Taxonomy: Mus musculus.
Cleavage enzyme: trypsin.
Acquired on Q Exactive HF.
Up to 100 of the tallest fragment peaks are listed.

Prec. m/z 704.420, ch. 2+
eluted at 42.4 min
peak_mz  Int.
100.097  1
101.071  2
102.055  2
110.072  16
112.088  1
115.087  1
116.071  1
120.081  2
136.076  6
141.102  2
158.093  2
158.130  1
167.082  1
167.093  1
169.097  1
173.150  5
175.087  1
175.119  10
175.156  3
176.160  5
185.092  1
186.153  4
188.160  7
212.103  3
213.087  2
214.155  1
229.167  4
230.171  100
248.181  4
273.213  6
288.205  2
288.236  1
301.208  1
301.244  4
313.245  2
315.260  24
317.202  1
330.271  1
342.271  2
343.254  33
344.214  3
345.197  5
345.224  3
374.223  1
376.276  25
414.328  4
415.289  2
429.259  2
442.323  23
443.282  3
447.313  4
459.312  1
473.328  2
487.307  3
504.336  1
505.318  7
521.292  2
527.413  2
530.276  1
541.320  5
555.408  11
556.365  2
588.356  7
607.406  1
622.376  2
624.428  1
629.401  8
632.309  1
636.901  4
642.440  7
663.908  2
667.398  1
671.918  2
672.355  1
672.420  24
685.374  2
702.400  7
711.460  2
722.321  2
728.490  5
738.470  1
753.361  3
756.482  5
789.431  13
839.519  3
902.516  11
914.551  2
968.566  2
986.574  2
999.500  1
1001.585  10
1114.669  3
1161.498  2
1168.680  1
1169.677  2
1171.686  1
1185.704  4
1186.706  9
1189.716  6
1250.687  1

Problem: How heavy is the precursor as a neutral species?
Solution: The calculation (m/z − 1.00728) × 2 returns 1406.825 Da.

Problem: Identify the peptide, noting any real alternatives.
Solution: [TMT6plex]-IVLSNM[Oxidation]EK[TMT6plex] (prob. 99%)

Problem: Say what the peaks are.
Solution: 102.06 -> imm. E, 230.17 -> cleaved tag, 315.26 -> a1, 343.25 -> b1, 376.28 -> y1, 414.33 -> a2, 442.32 -> b2, 487.31 -> y2-H2O, 505.32 -> y2, 527.41 -> a3, 555.41 -> b3, 588.36 -> y3-CH4SO, 624.43 -> b4-H2O, 642.44 -> b4, 672.42 -> precursor-CH4SO++, 702.40 -> y4-CH4SO, 728.49 -> a5, 738.47 -> b5-H2O, 756.48 -> b5, 789.43 -> y5-CH4SO, 839.52 -> b6-CH4SO, 902.52 -> y6-CH4SO, 968.57 -> b7-CH4SO, 1001.59 -> y7-CH4SO

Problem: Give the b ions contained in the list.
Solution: b1, b2, b3, b4 and b5.

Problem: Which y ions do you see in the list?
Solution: y1 and y2.

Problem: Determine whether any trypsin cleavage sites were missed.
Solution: Zero missed sites.